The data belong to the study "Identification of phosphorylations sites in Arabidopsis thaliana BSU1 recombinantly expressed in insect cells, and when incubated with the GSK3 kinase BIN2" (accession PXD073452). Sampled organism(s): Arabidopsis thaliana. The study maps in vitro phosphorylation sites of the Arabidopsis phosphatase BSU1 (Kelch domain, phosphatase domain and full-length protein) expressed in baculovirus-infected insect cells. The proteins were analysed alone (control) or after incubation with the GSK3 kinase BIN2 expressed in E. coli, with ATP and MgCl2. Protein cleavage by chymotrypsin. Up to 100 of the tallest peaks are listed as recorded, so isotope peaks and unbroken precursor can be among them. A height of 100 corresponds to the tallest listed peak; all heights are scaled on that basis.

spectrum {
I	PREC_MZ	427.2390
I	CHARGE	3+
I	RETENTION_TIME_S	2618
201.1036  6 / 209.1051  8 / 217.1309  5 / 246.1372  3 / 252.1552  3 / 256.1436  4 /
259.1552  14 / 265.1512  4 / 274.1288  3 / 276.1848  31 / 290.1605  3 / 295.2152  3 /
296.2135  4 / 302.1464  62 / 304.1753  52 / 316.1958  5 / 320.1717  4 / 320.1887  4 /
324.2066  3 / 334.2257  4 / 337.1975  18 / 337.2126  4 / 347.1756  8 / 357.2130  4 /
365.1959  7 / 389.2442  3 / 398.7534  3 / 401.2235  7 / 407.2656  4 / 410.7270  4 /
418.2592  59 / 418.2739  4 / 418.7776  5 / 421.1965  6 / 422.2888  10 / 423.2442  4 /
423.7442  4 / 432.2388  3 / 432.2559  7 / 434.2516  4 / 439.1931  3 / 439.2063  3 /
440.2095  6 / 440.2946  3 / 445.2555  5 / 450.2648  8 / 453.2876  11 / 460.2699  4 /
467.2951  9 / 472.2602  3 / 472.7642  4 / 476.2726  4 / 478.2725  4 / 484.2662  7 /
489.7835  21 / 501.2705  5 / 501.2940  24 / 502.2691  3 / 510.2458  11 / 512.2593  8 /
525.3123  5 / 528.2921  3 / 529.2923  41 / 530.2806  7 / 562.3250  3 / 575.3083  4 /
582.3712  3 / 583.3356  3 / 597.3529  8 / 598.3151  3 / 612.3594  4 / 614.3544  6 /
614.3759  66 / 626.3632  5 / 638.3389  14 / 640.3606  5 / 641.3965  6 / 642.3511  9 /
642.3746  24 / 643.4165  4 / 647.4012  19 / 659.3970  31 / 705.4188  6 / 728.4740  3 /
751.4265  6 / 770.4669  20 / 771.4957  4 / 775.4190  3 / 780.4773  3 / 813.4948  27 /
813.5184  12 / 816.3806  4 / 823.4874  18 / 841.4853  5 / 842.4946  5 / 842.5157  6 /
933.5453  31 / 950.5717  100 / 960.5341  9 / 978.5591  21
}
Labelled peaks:
mz,ion
302.1464,y2
439.2063,y3
510.2458,y4
638.3389,y5
751.4265,y6
304.1753,b2
401.2235,b3
529.2923,b4
265.1512,b4^2
642.3746,b5
770.4669,b6
978.5591,b8
489.7835,b8^2
421.1965,y3-18
512.2593,b4-17
256.1436,b4-18^2
823.4874,b7-18
960.5341,b8-18
276.1848,a2
501.2940,a4
614.3759,a5
950.5717,a8
337.1975,KAH internal
434.2516,KAHP internal
467.2951,PQIK internal
Sequences that fit:
1) RFPQIKAHPW [0.99]
Mods: none
Molecular formula: C62H90N18O12
Calculated mass: 1278.6986 Da
Explained intensity: 53%
Bonds covered: 7 of 9
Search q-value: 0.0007
Neutral mass: 1278.695 Da
Order not fixed by the main ion series: R1-F2, P9-W10